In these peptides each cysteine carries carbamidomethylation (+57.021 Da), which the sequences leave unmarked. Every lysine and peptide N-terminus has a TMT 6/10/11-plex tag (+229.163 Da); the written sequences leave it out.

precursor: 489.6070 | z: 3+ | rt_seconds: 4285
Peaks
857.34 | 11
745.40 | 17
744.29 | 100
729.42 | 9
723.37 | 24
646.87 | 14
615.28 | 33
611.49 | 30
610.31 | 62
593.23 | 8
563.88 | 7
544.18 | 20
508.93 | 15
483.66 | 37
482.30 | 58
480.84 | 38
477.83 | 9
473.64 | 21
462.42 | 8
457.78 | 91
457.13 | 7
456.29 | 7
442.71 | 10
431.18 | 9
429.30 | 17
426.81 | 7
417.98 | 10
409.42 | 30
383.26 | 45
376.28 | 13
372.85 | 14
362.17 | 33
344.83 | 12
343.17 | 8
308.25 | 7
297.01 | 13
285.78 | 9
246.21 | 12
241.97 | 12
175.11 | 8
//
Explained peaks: 175.11 y1 +R, 246.21 y2 +A, 383.26 y3 +H, 482.30 y4 +V, 610.31 y5 +Q, 723.37 y6 +L, 362.17 y6(2+), 426.81 y7(2+) +E, 462.42 y8(2+) +A, 544.18 b3 +GAW, 615.28 b4 +A, 308.25 b4(2+), 744.29 b5 +E, 372.85 b5(2+), 857.34 b6 +L, 429.30 b6(2+), 646.87 b10(2+), 593.23 y5-NH3, 241.97 y6(3+) or y4(2+), 483.66 p-H2O(3+), 745.40 b5 isotope
Peptide call: GAWAELQVHAR
Confidence in the match: firm
PTMs: only the fixed ones | Precursor mass error: -0.1 ppm | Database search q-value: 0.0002 | Source protein: Nucleolar RNA-associated family protein (PAPYR_12486, A0ABQ8U1U5) | Location: 422-432 | Organism: Paratrimastix pyriformis | Stretches of unproven order: G1-W3

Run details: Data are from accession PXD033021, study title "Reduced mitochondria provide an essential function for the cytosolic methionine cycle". The material is from Paratrimastix pyriformis. Sample details: material: cells; tmt channels: differential centrifugation subcellular fractions (LOPIT). Proteins were subjected to digestion with trypsin. Data were collected with CID fragmentation on Orbitrap Fusion. MS2 resolution: low (0.5 m/z tolerance).